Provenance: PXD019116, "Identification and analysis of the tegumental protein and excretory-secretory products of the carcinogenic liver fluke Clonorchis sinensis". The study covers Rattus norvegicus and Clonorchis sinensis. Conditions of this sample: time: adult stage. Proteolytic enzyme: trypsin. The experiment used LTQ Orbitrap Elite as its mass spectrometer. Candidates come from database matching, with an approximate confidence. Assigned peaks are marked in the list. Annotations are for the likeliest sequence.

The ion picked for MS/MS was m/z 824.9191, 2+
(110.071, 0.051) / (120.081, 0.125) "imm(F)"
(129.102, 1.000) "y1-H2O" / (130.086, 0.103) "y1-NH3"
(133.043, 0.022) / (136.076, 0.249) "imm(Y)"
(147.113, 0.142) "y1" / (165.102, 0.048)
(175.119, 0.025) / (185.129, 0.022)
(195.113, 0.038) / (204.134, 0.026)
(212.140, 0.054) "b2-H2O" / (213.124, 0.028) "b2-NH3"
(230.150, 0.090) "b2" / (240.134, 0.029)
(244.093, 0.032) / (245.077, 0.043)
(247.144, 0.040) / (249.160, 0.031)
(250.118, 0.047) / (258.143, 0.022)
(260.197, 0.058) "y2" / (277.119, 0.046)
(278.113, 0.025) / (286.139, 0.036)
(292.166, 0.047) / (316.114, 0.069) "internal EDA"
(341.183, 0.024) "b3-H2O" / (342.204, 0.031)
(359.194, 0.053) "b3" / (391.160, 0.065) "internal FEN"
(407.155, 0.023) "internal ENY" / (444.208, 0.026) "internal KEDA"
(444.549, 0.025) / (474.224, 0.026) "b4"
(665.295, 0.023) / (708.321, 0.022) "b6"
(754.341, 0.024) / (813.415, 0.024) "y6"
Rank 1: TKEDAYKFENYIK
Assignment confidence: secure
Not ruled out: none close
Chemical formula: C76H113N17O24
Precursor mass error: +5.6 ppm
Matched intensity: 75%
Backbone bonds with an ion: 7 of 12
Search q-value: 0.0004
From protein: Uncharacterized protein (CSKR_112396, A0A8T1M4H8)
Position in protein: 136-148
Protein's organism: Clonorchis sinensis
Neutral mass: 1647.824 Da